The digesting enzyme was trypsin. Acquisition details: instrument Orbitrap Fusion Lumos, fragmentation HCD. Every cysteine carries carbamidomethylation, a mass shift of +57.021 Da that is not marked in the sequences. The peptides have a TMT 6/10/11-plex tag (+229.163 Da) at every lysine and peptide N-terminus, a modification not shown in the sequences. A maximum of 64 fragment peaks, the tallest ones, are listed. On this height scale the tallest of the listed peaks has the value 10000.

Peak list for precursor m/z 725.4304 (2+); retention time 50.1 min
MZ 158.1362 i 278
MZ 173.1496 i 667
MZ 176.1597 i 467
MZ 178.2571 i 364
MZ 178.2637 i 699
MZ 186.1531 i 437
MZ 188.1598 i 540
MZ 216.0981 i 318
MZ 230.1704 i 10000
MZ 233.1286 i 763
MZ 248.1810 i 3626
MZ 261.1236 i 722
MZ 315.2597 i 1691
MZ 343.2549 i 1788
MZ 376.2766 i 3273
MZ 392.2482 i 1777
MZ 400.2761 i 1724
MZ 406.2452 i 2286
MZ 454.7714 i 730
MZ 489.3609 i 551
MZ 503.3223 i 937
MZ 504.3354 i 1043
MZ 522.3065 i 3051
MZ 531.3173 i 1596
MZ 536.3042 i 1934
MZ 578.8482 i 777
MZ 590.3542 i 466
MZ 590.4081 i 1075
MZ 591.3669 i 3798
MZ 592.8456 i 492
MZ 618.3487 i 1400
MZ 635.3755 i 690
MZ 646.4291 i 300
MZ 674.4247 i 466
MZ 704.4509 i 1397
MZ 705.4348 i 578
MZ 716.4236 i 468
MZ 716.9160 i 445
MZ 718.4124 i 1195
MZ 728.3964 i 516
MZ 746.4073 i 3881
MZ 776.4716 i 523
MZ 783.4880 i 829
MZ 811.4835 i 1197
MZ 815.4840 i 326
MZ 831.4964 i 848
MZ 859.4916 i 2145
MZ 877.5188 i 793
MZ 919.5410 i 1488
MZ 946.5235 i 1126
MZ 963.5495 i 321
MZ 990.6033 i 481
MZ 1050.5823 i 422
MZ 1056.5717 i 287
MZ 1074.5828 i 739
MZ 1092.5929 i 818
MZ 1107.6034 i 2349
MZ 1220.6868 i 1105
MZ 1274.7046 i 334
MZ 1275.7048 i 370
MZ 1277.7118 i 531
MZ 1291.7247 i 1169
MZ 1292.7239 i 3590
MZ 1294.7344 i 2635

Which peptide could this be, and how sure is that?
LGMSQISQK 99%

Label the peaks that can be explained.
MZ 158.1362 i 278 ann none
MZ 173.1496 i 667 ann none
MZ 176.1597 i 467 ann none
MZ 178.2571 i 364 ann none
MZ 178.2637 i 699 ann none
MZ 186.1531 i 437 ann none
MZ 188.1598 i 540 ann none
MZ 216.0981 i 318 ann none
MZ 230.1704 i 10000 ann cleaved tag
MZ 233.1286 i 763 ann none
MZ 248.1810 i 3626 ann none
MZ 261.1236 i 722 ann none
MZ 315.2597 i 1691 ann a1
MZ 343.2549 i 1788 ann b1
MZ 376.2766 i 3273 ann y1
MZ 392.2482 i 1777 ann none
MZ 400.2761 i 1724 ann b2
MZ 406.2452 i 2286 ann none
MZ 454.7714 i 730 ann none
MZ 489.3609 i 551 ann none
MZ 503.3223 i 937 ann a3
MZ 504.3354 i 1043 ann y2
MZ 522.3065 i 3051 ann none
MZ 531.3173 i 1596 ann b3
MZ 536.3042 i 1934 ann none
MZ 578.8482 i 777 ann none
MZ 590.3542 i 466 ann a4
MZ 590.4081 i 1075 ann none
MZ 591.3669 i 3798 ann y3
MZ 592.8456 i 492 ann none
MZ 618.3487 i 1400 ann b4
MZ 635.3755 i 690 ann none
MZ 646.4291 i 300 ann none
MZ 674.4247 i 466 ann none
MZ 704.4509 i 1397 ann y4
MZ 705.4348 i 578 ann none
MZ 716.4236 i 468 ann precursor-H2O 2+
MZ 716.9160 i 445 ann precursor-NH3 2+
MZ 718.4124 i 1195 ann a5
MZ 728.3964 i 516 ann b5-H2O
MZ 746.4073 i 3881 ann b5
MZ 776.4716 i 523 ann none
MZ 783.4880 i 829 ann none
MZ 811.4835 i 1197 ann none
MZ 815.4840 i 326 ann y5-NH3
MZ 831.4964 i 848 ann a6
MZ 859.4916 i 2145 ann b6
MZ 877.5188 i 793 ann none
MZ 919.5410 i 1488 ann y6
MZ 946.5235 i 1126 ann b7
MZ 963.5495 i 321 ann none
MZ 990.6033 i 481 ann none
MZ 1050.5823 i 422 ann y7
MZ 1056.5717 i 287 ann b8-H2O
MZ 1074.5828 i 739 ann b8
MZ 1092.5929 i 818 ann none
MZ 1107.6034 i 2349 ann y8
MZ 1220.6868 i 1105 ann none
MZ 1274.7046 i 334 ann none
MZ 1275.7048 i 370 ann none
MZ 1277.7118 i 531 ann none
MZ 1291.7247 i 1169 ann none
MZ 1292.7239 i 3590 ann none
MZ 1294.7344 i 2635 ann none